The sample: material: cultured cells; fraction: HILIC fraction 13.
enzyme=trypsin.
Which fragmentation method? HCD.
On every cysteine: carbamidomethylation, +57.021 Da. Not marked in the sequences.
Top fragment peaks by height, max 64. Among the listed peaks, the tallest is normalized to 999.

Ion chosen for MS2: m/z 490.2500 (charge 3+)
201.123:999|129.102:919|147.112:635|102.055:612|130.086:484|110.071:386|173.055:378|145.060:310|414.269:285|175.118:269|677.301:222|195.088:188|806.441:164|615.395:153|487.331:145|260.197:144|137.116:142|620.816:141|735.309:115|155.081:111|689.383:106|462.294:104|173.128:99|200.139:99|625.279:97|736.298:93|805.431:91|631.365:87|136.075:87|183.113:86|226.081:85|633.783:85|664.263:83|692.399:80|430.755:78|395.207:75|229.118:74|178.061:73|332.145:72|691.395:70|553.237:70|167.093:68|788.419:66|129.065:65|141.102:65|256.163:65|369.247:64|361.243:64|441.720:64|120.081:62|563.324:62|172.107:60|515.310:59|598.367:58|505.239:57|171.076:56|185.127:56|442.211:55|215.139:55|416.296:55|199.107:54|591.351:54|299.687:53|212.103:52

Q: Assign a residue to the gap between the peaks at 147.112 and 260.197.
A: Gap: 113.085 | Match: leucine or isoleucine (L/I) | Residue mass: 113.084

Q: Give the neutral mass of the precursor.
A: It comes to 1467.728 Da, via (m/z − 1.00728) × 3.

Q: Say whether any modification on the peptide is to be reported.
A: No reportable modification.

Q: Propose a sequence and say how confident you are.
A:
1. DLGHNDKSSTPGLK (0.99)

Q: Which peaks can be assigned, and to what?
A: 201.12 a2, 129.10 y1-H2O, 147.11 y1, 130.09 y1-NH3, 110.07 imm H, 414.27 y4, 260.20 y2, 620.82 y12²⁺, 689.38 y7, 395.21 y11³⁺, 229.12 b2, 212.10 b4²⁺